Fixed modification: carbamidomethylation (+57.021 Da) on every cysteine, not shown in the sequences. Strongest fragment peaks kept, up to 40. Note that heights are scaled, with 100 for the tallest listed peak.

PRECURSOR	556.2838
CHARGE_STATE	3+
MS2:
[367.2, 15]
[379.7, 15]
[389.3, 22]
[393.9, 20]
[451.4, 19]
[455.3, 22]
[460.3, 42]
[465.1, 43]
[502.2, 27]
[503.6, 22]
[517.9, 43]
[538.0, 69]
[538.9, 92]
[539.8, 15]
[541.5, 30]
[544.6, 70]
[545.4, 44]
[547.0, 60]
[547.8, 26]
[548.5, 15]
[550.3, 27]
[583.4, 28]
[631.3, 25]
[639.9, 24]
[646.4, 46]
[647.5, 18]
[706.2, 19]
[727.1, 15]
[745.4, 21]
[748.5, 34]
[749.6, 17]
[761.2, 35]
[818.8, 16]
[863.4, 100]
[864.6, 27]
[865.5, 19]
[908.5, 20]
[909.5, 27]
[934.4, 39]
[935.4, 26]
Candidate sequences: {"KKPDYTADDMILEK": "high"}
Modified residues: none
Chemical formula: C73H119N17O25S
Calculated monoisotopic mass: 1665.8284 Da
Error: +0.7 ppm
Bonds covered: 8 of 13
From protein: NAD-dependent epimerase/dehydratase domain-containing protein (KP509_11G048000, A0A8T2TU57)
Taxon: Ceratopteris richardii
Fragment matches:
- 389.3: y3
- 502.2: y4
- 748.5: y6
- 863.4: y7
- 934.4: y8
- 706.2: y12^2
- 367.2: b6^2
- 460.3: b8^2
- 517.9: b9^2
- 583.4: b10^2
- 639.9: b11^2
- 761.2: b13^2
- 393.9: b7-18^2
- 451.4: b8-18^2 or b4-18
- 749.6: y6 isotope
- 864.6: y7 isotope
- 935.4: y8 isotope

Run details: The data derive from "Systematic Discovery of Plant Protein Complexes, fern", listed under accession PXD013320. The material is from Ceratopteris richardii. The digest was prepared with trypsin. Tandem mass spectra were obtained on Orbitrap Fusion. Expect fragment mass errors of up to 0.5 m/z.